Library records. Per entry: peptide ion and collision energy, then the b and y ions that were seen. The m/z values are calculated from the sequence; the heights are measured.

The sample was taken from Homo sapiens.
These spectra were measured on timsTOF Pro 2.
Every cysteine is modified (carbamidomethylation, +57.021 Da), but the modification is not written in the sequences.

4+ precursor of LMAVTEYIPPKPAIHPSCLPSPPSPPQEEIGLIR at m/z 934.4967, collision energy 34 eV
458.309	23	y4
527.798	56	y9++
576.325	100	y10++
645.328	22	b6
700.435	9	y6
716.893	81	y13++
808.391	32	b7
808.936	39	y15++
829.478	32	y7
921.475	12	b8
1054.589	32	y9
1060.058	60	b19++
1151.642	40	y10
1152.100	53	b21++
1292.669	69	b24++
1335.727	31	y12

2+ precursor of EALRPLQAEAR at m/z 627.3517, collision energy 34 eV
246.156	100	y2
446.236	6	y4
470.272	61	b4
574.294	64	y5
680.409	31	b6
784.431	75	y7
808.468	41	b7
879.505	52	b8
1008.547	44	b9
1079.584	25	b10

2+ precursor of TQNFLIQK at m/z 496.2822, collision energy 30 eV
344.156	41	b3
388.255	46	y3
501.340	14	y4
604.309	11	b5
648.408	100	y5
762.451	61	y6
890.509	47	y7

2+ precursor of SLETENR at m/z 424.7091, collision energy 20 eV
201.123	12	b2
289.162	14	y2
330.166	19	b3
418.204	7	y3
519.252	35	y4
560.256	9	b5
648.295	100	y5
761.379	12	y6

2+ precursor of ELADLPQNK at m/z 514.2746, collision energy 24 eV
243.134	21	b2
314.171	6	b3
599.351	10	y5
639.335	7	b6
714.378	88	y6
767.393	4	b7
785.415	100	y7
881.436	6	b8
898.499	4	y8

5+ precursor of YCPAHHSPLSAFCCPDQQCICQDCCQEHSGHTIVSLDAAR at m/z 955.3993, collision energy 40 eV
475.701	62	b8++
532.243	100	b9++
575.759	66	b10++
613.828	51	y12++
629.250	29	b5
632.336	61	y6
682.357	66	y13++
684.811	83	b12++
731.405	52	y7
746.879	92	y14++
764.827	68	b13++
766.309	55	b6
844.489	39	y8
844.842	61	b14++
853.341	17	b7
945.536	30	y9
950.882	81	b16++
1028.452	81	y18++
1082.595	67	y10
1172.497	73	y20++
1221.547	47	b11
1226.649	26	y12
1309.054	56	y22++

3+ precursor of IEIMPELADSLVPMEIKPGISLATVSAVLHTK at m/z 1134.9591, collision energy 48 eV
243.134	100	b2
356.218	67	b3
385.219	62	y3
584.311	60	b5
597.372	60	y5
747.438	59	y15++
755.441	62	y7
826.438	68	b7
932.549	61	y18++
955.557	32	y9
998.069	64	y19++
1032.541	78	b19++
1046.595	56	y20++
1311.687	35	b12
1458.809	76	y28++

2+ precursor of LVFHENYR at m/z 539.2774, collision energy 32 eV
338.182	31	y2
452.225	22	y3
581.268	100	y4
718.327	83	y5
740.373	52	b6
865.395	99	y6
903.436	19	b7

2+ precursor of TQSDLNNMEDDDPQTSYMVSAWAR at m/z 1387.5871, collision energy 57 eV
503.272	45	y4
590.305	100	y5
689.373	22	y6
773.342	30	b7
904.383	32	b8
1033.426	36	b9
1070.509	29	y9
1171.556	22	y10
1511.695	41	y13

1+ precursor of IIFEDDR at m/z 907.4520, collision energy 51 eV
290.146	74	y2
405.173	51	y3
534.215	54	y4
618.313	27	b5
681.284	100	y5